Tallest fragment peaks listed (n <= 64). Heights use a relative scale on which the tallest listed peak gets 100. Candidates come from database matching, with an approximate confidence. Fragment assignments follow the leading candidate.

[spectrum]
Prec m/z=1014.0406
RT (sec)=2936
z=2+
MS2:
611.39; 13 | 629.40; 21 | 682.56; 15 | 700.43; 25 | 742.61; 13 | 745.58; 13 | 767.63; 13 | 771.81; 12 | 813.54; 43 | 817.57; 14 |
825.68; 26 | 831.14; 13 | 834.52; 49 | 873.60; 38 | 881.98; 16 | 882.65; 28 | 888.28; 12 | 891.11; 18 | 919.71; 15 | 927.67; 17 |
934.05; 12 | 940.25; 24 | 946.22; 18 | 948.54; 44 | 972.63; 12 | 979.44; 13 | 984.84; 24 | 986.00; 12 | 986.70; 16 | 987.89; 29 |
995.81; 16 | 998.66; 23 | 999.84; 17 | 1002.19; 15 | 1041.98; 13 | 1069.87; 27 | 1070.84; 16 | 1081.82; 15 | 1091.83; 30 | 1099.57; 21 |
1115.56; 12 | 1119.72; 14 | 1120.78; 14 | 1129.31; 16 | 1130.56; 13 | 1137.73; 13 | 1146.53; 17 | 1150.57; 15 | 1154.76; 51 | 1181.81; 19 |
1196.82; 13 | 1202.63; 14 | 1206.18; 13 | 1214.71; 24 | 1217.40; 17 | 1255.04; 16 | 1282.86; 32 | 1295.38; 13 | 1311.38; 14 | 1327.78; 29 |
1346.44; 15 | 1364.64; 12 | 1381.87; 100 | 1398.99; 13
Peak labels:
mz,ion
745.58,y7
873.60,y9 +GA
986.70,y10 +I
1214.71,y12 +NN
1327.78,y13 +L
629.40,b6
700.43,b7 +A
813.54,b8 +L
927.67,b9 +N
1154.76,b11 +NI
1282.86,b13 +GA
1381.87,b14 +V
834.52,b17^2 +TNA
948.54,b19^2 +LD
611.39,b6-H2O
Rank 1: ANSDKIALNNIGAVTNALDL
Probability correct: 99%
Molecular formula: C86H147N25O31; Monoisotopic mass: 2026.0695 Da; Precursor error: -1.4 ppm; Bond coverage: 10 of 19; Source protein: Pyruvate dehydrogenase (pdhB, Q4AAL7); Residues: 2-21; Organism: Mesomycoplasma hyopneumoniae; Observed mass: 2026.067 Da; Peptide ends: one end was not made by the enzyme; Order not fixed by the main ion series: A1-I6, G12-A13, T15-A17, L18-D19

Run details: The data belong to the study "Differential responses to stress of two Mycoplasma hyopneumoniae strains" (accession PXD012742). The study's record names Mesomycoplasma hyopneumoniae J and Mesomycoplasma hyopneumoniae 7448. The study compares proteome responses to heat and oxidative stress between a pathogenic (7448) and a non-pathogenic (J) strain of Mycoplasma hyopneumoniae. Cultures of each strain were grown under control or stress conditions, with biological replicates each analysed twice by LC-MS/MS. Conditions of this sample: strain: 7448; treatment: control (no stress). The peptides result from digestion with trypsin. Instrument: LTQ Orbitrap Elite (fragmentation by CID). Fragment tolerance: 0.5 m/z.